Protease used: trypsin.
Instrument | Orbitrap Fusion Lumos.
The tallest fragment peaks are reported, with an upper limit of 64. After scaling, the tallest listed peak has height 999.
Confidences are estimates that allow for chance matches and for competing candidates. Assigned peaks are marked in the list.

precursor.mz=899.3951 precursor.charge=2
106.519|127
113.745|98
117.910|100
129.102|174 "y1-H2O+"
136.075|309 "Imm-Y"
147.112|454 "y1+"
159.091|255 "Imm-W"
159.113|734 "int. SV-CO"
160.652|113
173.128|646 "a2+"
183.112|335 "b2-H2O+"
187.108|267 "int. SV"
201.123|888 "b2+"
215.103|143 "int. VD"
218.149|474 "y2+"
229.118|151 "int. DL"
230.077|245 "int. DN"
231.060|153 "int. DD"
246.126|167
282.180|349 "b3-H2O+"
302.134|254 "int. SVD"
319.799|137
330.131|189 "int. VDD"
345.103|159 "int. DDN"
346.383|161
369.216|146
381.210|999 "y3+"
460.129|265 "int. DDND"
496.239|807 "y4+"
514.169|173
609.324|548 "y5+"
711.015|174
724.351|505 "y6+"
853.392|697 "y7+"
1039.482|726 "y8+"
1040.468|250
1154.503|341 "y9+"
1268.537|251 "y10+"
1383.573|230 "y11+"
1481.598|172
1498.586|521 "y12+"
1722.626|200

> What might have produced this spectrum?
LSVDDNDWEDLDYAK (confidence 99%)

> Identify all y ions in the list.
y1, y2, y3, y4, y5, y6, y7, y8, y9, y10, y11 and y12.

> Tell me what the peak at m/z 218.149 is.
The peak at m/z 218.149 belongs to y2+, i.e. the last 2 residues (AK), charge 1+.

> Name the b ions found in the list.
b2.

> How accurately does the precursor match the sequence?
The calculated m/z equals 899.3943; accordingly, the error equals +0.9 ppm.